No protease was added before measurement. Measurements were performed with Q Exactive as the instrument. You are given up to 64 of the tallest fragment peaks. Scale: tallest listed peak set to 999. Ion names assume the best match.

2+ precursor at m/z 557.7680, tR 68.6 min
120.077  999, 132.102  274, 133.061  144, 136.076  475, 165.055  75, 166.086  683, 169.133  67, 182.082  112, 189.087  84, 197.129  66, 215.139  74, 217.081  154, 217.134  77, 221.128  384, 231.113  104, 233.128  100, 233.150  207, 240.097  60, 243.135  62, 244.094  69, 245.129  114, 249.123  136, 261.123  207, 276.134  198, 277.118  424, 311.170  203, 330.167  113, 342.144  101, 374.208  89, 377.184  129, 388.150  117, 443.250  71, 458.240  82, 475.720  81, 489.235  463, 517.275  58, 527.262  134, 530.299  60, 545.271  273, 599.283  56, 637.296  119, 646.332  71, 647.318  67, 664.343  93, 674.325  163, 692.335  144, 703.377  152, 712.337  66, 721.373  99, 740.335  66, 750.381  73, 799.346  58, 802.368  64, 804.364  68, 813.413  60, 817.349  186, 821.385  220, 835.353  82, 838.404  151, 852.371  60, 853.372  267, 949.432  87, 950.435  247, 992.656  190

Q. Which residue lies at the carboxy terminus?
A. Phenylalanine (F).

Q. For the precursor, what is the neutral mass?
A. The m/z less the proton mass (1.00728), all multiplied by 2, is 1113.521 Da.

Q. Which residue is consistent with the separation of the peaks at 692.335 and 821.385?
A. The residue matching the gap of 129.050 is glutamate (E), residue mass 129.043.

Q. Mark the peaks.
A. 166.09 (y1+ +F) | 245.13 (b2+ +FP) | 458.24 (b4+ +VN) | 545.27 (b5+ +S) | 692.34 (b6+ +F) | 821.39 (b7+ +E) | 276.13 (y2-H2O+) | 277.12 (y2-NH3+) | 853.37 (y7-NH3+) | 527.26 (b5-H2O+) | 674.33 (b6-H2O+) | 217.13 (a2+) | 517.28 (a5+) | 664.34 (a6+) | 311.17 (int PVN)

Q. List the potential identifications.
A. FPVNSFEQF - 99%

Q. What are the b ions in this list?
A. b2, b4, b5, b6 and b7.

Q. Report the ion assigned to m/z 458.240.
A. The peak at m/z 458.240 is b4+: the first 4 residues (FPVN), charge 1+.

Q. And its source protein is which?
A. Unconventional myosin-Ig (MYO1G, B0I1T2), residues 402 to 410.

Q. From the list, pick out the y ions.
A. y1.